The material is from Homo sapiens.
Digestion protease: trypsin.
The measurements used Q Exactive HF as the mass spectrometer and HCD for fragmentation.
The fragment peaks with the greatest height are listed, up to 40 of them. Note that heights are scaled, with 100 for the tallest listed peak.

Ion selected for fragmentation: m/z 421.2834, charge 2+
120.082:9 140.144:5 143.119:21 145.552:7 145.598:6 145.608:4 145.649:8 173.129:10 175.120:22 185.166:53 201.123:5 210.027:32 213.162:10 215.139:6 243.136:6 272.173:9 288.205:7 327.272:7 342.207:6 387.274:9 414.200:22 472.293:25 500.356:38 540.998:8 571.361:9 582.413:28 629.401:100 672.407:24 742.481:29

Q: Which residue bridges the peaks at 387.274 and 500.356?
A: The distance between the peaks is 113.082, which fits the residue mass of leucine or isoleucine (L/I), 113.084.

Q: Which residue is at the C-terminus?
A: That is arginine (R).

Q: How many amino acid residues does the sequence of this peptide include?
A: It contains 7 residues.

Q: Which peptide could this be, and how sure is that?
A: VLELVLR
How sure: secure
Competing matches: none close

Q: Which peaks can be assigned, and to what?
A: 175.120 y1, 185.166 a2, 213.162 b2, 215.139 internal LE-CO, 243.136 internal LE, 288.205 y2, 342.207 b3, 387.274 y3, 500.356 y4, 629.401 y5, 742.481 y6

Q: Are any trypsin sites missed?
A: None.

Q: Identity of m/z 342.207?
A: mz=342.207; ion=b3; description=the first 3 residues (VLE), charge 1+

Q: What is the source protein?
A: Protocadherin alpha-C2 (PCDHAC2, Q9Y5I4), residues 206 to 212 (other genes whose proteins hold it: 1).